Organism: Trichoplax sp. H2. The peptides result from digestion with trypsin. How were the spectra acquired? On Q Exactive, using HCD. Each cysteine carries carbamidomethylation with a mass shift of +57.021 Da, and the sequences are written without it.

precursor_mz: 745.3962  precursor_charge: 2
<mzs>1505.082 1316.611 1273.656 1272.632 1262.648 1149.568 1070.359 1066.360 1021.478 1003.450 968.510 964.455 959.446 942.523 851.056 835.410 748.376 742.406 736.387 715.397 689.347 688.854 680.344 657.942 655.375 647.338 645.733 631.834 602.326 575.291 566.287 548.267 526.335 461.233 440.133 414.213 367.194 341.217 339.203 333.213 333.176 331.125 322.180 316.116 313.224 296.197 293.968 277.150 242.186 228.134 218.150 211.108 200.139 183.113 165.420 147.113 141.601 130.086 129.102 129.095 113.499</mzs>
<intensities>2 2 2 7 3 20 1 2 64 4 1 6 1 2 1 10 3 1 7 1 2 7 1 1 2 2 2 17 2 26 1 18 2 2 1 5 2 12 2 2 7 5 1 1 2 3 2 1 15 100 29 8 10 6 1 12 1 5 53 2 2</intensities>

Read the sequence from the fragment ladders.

Precursor m/z 745.3962 at 2+ works out to 1488.778 Da neutral mass.

y series, read from the C-terminus, starting from water plus a proton (19.018):
y1 147.113: +128.095 = K
y2 218.150: +71.037 = A
y3 333.176: +115.026 = D
y4 461.233: +128.057 = Q
y5 548.267: +87.034 = S
y6 647.338: +99.071 = V
y7 748.376: +101.038 = T
y8 835.410: +87.034 = S
y9 964.455: +129.045 = E
y10 1021.478: +57.023 = G
y11 1149.568: +128.090 = K
y12 1262.648: +113.080 = L/I
The last y ion falls 227.14 short of MH+, which corresponds to a mass that would fit A + R, or L/I + N, or Q + V

With a proton (1.007) as the starting point, the b ladder from the N-terminus reads:
b2 228.134: +227.127 = a mass that would fit A + R, or L/I + N, or Q + V
b3 341.217: +113.083 = L/I
b5 526.335: +185.118 = a mass that would fit G + K
b6 655.375: +129.040 = E
b7 742.406: +87.031 = S
b9 942.523: +200.117 = a mass that would fit L/I + S, or T + V
b ion 1272.632: +330.109 = an open gap
The last b ion falls 199.14 short of MH+ minus water, which corresponds to a mass that would fit A + K

Putting the steps together: [gap 227.127]LKGESTVSQDAK. This is not a full sequence. Read L as L or I.

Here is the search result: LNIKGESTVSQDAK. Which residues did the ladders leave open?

- LN: calculated 227.127, observed 227.127
Peptide mass: 1488.778 Da (calculated).

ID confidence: very high
Annotated peaks:
129.102,y1-H2O
130.086,y1-NH3
147.113,y1
200.139,a2
211.108,b2-NH3
218.150,y2
228.134,b2
242.186,internal-IK
313.224,a3
331.125,internal-SQD
333.176,y3
341.217,b3
461.233,y4
526.335,b5
548.267,y5
566.287,y11-H2O^2
575.291,y11^2
631.834,y12^2
647.338,y6
655.375,b6
680.344,y13-NH3^2
688.854,y13^2
736.387,prec-H2O^2
742.406,b7
748.376,y7
835.410,y8
942.523,b9
964.455,y9
1021.478,y10
1149.568,y11
1262.648,y12
1272.632,b12